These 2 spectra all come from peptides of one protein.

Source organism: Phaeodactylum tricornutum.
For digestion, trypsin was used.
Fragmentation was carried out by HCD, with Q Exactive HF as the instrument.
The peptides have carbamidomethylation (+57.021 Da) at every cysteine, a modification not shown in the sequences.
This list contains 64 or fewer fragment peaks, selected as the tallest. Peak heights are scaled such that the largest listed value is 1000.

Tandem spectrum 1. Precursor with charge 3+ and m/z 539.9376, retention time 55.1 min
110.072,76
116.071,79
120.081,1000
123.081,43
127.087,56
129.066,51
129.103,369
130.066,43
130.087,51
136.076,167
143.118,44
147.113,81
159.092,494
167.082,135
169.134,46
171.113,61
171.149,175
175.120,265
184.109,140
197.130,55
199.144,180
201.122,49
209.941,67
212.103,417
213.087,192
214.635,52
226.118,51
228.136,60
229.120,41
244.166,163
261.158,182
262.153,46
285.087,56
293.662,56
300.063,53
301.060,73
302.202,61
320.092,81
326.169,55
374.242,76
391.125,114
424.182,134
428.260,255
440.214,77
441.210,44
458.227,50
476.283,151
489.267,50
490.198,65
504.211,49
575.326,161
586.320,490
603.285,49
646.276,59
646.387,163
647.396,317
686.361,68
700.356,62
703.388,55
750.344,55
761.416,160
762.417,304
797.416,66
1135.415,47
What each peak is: 147.113 is y1 +K, 261.158 is y2 +N, 374.242 is y3 +I, 489.267 is y4 +D, 586.320 is y5 +P, 293.662 is y5++, 700.356 is y6 +N, 797.416 is y7 +P, 171.113 is b2 +VA, 228.136 is b3 +G, 490.198 is b5 +M[Oxidation]D, 603.285 is b6 +L, 750.344 is b7 +F, 129.103 is y1-H2O, 130.087 is y1-NH3, 143.118 is a2, 320.092 is internal GM[Oxidation]D, 326.169 is internal PDI, 424.182 is internal PNPD, 440.214 is internal NPDI, 120.081 is Imm-F
Suggested sequence: VAGM[Oxidation]DLFAPNPDINK
Confidence: 99%
Other candidates: none close

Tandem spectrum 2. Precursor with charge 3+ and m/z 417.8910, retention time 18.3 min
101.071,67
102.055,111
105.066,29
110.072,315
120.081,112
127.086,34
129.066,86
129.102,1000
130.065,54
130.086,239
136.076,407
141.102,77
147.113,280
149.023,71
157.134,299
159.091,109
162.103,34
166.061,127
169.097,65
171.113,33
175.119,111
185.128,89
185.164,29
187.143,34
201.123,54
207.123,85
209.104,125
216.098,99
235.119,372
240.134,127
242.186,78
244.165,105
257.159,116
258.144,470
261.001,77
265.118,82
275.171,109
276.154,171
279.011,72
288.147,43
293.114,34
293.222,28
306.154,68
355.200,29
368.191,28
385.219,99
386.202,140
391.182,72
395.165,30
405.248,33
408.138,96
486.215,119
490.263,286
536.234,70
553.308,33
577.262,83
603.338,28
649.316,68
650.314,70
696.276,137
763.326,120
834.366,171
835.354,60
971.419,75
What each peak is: 147.113 is y1 +K, 275.171 is y2 +Q, 490.263 is y4 +SQ, 603.338 is y5 +L, 242.186 is b2 +LK, 405.248 is b3 +Y, 649.316 is b5 +ED, 129.102 is y1-H2O, 130.086 is y1-NH3, 257.159 is y2-H2O, 258.144 is y2-NH3, 385.219 is y3-H2O, 386.202 is y3-NH3, 408.138 is internal YED, 536.234 is internal KYED, 101.071 is Imm-Q, 102.055 is Imm-E, 136.076 is Imm-Y
Suggested sequence: LKYEDLSQQK
Confidence: 99%
Other candidates: none close
Apparently also in the isolation window: LAPHAGEWDEK, 3+, precursor 418.20. Ions: 185.128 is b2, 276.154 is y2, 391.182 is y3, 577.262 is y4, 763.326 is y6, 834.366 is y7, 971.419 is y8

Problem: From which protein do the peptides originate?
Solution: Uncharacterized protein (PTTT1_LOCUS38494, A0A8J9X6N9).

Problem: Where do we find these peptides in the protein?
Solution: VAGMDLFAPNPDINK (1-15), LKYEDLSQQK (99-108).

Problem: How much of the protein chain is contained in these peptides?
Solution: Residue count: 25 covered of 126 total (20%).